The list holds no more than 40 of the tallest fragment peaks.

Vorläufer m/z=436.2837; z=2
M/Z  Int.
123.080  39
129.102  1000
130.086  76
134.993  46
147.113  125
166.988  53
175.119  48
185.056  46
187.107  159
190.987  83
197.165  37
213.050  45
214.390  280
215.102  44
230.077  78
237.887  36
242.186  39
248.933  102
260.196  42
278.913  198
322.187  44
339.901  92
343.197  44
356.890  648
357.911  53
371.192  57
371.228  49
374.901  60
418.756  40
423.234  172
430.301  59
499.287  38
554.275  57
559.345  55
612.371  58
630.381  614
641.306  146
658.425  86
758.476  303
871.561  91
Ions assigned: 147.113 = y1 +K; 260.196 = y2 +I; 430.301 = y4 +GL; 559.345 = y5 +E; 630.381 = y6 +A; 758.476 = y7 +K; 242.186 = b2 +IK; 499.287 = b5 +AEG; 612.371 = b6 +L; 129.102 = y1-H2O; 130.086 = y1-NH3; 371.228 = y7-NH3++; 871.561 = parent; 371.192 = internal-AEGL
Candidates, best first:
#1 IKAEGLIK (prob. 99%)
Formula: C40H74N10O11
Explained intensity: 49%
Backbone bonds with an ion: 7 of 7
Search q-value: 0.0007
Protein's organism: Synechocystis sp.
Measured neutral mass: 870.553 Da
Stretches of unproven order: none

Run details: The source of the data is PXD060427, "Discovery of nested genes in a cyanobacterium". The sample is from Synechocystis sp. PCC 6803. Proteins were cut into peptides with trypsin. Recorded on Q Exactive HF. Multiply charged fragments may be listed at their singly charged m/z, since the data were charge-deconvoluted.